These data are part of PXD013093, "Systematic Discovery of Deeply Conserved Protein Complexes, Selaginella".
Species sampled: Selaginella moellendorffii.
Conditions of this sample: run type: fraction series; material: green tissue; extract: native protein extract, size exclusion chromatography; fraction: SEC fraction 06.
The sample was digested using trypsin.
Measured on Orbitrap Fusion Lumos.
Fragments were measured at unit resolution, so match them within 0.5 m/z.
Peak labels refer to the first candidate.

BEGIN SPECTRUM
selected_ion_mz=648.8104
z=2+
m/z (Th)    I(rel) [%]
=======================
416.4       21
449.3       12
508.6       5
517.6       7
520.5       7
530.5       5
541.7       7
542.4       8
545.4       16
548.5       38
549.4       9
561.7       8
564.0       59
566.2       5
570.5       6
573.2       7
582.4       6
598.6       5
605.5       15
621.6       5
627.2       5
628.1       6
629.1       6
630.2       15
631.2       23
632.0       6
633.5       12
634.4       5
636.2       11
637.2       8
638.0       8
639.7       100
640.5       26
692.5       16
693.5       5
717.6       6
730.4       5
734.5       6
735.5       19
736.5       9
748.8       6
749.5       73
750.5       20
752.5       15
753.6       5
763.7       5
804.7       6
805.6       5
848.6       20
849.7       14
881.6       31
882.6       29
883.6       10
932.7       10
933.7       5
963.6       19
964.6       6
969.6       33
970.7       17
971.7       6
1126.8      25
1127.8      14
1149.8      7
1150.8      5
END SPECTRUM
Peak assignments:
y4: 416.4
b4: 449.3
a5: 520.5
b5-18: 530.5
y5: 545.4
b5: 548.5
b5 isotope: 549.4
y10^2: 564.0
b6: 605.5
parent-18^2: 639.7
y6: 692.5
y6 isotope: 693.5
b7-18: 734.5
y7: 749.5
y7 isotope: 750.5
b7: 752.5
b7 isotope: 753.6
y8: 848.6
y8 isotope: 849.7
b8: 881.6
y9: 963.6
y9 isotope: 964.6
Top hit: AVYDVGFEPDGK (0.99)
Elemental formula: C59H85N13O20 | Monoisotopic mass: 1295.6034 Da | Precursor error: +2.2 ppm | Matched intensity: 55% | Bond coverage: 7 of 11 | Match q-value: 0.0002 | Neutral mass: 1295.606 Da